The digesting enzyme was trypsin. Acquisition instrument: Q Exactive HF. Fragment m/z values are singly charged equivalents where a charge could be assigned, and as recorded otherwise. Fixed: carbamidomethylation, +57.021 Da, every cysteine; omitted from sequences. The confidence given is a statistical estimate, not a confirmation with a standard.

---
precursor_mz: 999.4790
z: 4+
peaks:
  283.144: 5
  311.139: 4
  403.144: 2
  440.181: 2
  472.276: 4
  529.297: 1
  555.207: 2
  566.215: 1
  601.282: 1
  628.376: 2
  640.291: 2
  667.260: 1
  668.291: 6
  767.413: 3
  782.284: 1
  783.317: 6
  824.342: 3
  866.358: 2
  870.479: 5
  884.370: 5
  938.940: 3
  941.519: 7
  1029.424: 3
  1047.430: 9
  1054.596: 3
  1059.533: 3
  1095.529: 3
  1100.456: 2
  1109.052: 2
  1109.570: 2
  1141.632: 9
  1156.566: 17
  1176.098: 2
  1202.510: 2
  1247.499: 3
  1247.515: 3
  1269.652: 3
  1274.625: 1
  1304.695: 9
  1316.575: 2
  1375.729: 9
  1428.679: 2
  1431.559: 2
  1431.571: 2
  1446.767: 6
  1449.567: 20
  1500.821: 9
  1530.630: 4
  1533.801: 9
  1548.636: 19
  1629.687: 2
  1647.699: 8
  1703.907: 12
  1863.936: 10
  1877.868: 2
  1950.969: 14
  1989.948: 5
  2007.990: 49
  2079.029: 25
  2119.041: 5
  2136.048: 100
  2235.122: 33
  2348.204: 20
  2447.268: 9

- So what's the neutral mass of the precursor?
  3993.887 Da. Working: subtract the proton mass 1.00728 from the m/z, then multiply by 4.

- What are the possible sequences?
  YFEDLDTYAESDVVIVGAGSCGLSAAYSLANQRPDLK - 0.99

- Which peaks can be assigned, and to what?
    283.144 a2
  311.139 b2
  403.144 internal AESD
  440.181 b3
  472.276 y4
  555.207 b4
  628.376 y5
  668.291 b5
  783.317 b6
  866.358 b7-H2O
  870.479 y7
  884.370 b7
  941.519 y8
  1029.424 b8-H2O
  1047.430 b8
  1054.596 y9
  1100.456 b9-H2O
  1109.052 y22-H2O++
  1141.632 y10
  1247.515 b10
  1304.695 y11
  1375.729 y12
  1431.559 b12-H2O
  1446.767 y13
  1449.567 b12
  1530.630 b13-H2O
  1533.801 y14
  1548.636 b13
  1629.687 b14-H2O
  1647.699 b14
  1703.907 y16
  1863.936 y17
  1950.969 y18
  2007.990 y19
  2079.029 y20
  2136.048 y21
  2235.122 y22
  2348.204 y23
  2447.268 y24

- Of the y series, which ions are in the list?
  y4, y5, y7, y8, y9, y10, y11, y12, y13, y14, y16, y17, y18, y19, y20, y21, y22, y23 and y24.

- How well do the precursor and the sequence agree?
  A theoretical m/z of 999.4808 puts the error at -1.8 ppm.

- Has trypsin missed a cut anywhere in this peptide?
  No, none.

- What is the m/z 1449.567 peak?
  The ion at m/z 1449.567 is b12, corresponding to the first 12 residues (YFEDLDTYAESD), charge 1+.